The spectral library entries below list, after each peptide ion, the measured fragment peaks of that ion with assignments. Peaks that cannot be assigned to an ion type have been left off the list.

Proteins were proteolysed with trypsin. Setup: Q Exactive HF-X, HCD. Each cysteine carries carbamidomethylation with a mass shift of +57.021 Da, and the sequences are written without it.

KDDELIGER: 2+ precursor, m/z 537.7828
101.109 (1035) a1+
102.056 (649) immonium E
175.121 (2760) y1+
226.122 (1493) b2-H2O+
227.106 (792) b2-NH3+
244.132 (1370) b2+
294.185 (4085) y5++
344.161 (615) y3-NH3+
359.160 (912) b3+
361.189 (2981) y3+
474.273 (2714) y4+
528.783 (1206) prec-H2O++
529.268 (4390) prec-NH3++
587.358 (2716) y5+
601.290 (660) b5+
698.385 (713) y6-H2O+
714.366 (666) b6+
716.397 (3865) y6+
831.431 (4438) y7+
946.461 (10000) y8+
Estimated confidence: 99%

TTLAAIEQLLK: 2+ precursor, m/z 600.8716
101.073 (933) immonium Q
129.104 (1442) y1-H2O+
130.088 (4487) y1-NH3+
147.115 (2196) y1+
175.110 (4209) a2+
185.095 (5845) b2-H2O+
203.106 (5400) b2+
256.169 (1118) LAA internal
260.200 (1381) y2+
286.180 (1012) TLA internal
298.181 (6846) b3-H2O+
316.194 (1451) b3+
369.219 (558) b4-H2O+
371.197 (1047) IEQ internal
373.287 (1272) y3+
387.233 (1070) b4+
440.254 (798) b5-H2O+
442.233 (630) AIEQ internal
458.265 (522) b5+
484.283 (494) IEQL internal
501.347 (1362) y4+
630.391 (3101) y5+
743.478 (3945) y6+
814.514 (8481) y7+
885.552 (10000) y8+
998.639 (5049) y9+
Estimated confidence: 99%

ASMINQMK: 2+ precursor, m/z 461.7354
101.109 (382) immonium K
104.055 (5524) immonium M
129.104 (8200) y1-H2O+
130.088 (5948) y1-NH3+
131.084 (2933) a2+
147.115 (10000) y1+
159.079 (2614) b2+
272.111 (2248) b3-H2O+
278.158 (1088) y2+
290.120 (607) b3+
356.198 (658) INQ internal
382.699 (469) y6++
389.191 (769) y3-NH3+
406.215 (477) y3+
487.240 (496) MINQ internal
503.234 (905) y4-NH3+
520.263 (5248) y4+
616.321 (444) y5-NH3+
633.348 (6786) y5+
764.390 (3752) y6+
851.418 (1626) y7+
Estimated confidence: 99%